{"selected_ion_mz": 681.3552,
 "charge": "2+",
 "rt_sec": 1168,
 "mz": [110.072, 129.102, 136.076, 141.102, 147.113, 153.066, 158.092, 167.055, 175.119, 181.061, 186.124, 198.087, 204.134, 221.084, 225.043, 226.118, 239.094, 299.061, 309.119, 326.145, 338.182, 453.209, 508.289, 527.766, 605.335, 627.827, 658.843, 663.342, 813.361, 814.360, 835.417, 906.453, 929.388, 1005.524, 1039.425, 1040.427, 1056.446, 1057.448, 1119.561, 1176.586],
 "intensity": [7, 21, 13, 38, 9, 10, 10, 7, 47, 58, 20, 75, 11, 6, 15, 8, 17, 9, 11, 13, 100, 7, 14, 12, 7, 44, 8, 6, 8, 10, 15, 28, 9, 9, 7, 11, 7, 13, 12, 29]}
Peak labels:
y1-NH3 158.092
y1 175.119
b1 186.124
b2-NH3 226.118
y7 835.417
y8 906.453
y9 1005.524
y10 1119.561
y11 1176.586
Ranked matches:
1. [Carbamidomethyl]-KGNVATEISTER | 0.50
2. K[Carbamidomethyl]GNVATEISTER | 0.40
Positional isomers that this scan does not fully resolve.

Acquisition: The sample was digested using trypsin. Note that the instrument was Q Exactive HF-X.